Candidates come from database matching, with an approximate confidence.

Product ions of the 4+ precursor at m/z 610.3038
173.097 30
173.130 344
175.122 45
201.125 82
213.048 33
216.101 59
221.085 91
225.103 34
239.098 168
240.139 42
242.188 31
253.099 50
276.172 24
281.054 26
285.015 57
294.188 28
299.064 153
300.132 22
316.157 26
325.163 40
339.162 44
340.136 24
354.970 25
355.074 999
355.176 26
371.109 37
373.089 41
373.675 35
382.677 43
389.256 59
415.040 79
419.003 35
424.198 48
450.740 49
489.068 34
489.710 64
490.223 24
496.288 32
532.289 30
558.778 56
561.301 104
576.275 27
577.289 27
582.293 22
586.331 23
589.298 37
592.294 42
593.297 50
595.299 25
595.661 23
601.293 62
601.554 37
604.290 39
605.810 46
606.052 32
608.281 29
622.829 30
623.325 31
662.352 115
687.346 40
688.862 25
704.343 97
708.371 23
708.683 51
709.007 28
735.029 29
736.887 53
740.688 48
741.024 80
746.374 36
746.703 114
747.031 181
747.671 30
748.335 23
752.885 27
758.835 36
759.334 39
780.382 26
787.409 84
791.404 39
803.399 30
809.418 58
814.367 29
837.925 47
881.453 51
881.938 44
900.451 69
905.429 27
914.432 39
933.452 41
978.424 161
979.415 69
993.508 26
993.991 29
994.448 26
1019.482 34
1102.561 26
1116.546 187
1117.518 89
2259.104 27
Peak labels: [(173.130, "a2"), (175.122, "y1"), (201.125, "b2"), (276.172, "y2"), (316.157, "b3"), (339.162, "b6++"), (373.675, "b7-H2O++"), (382.677, "b7++"), (389.256, "y3"), (424.198, "b8-H2O++"), (558.778, "y10++"), (561.301, "y5"), (605.810, "precursor-H2O++++"), (606.052, "precursor-NH3++++"), (622.829, "y11++"), (623.325, "y11++ iso1"), (662.352, "y6"), (687.346, "y12++"), (736.887, "y13++"), (746.703, "y20+++"), (787.409, "y14++"), (791.404, "y7"), (837.925, "y15++"), (881.453, "y16++"), (905.429, "y8"), (993.508, "y18++"), (1019.482, "y9"), (1116.546, "y10")]
Best hit: TVDHSHSTTVEKPNNETGDITR, very high, 99%
Precursor mass error: +16.0 ppm | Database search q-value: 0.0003 | Source protein: Zinc finger FYVE domain-containing protein 16 (ZFYVE16, Q7Z3T8) | Organism: Homo sapiens

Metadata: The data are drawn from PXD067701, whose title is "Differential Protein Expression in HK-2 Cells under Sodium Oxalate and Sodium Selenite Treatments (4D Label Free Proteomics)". The sample derives from Homo sapiens. Sample conditions: strain: HK-2; material: cells; treatment: sodium oxalate. The digestion used trypsin. MS/MS on Q Exactive, fragmentation by HCD.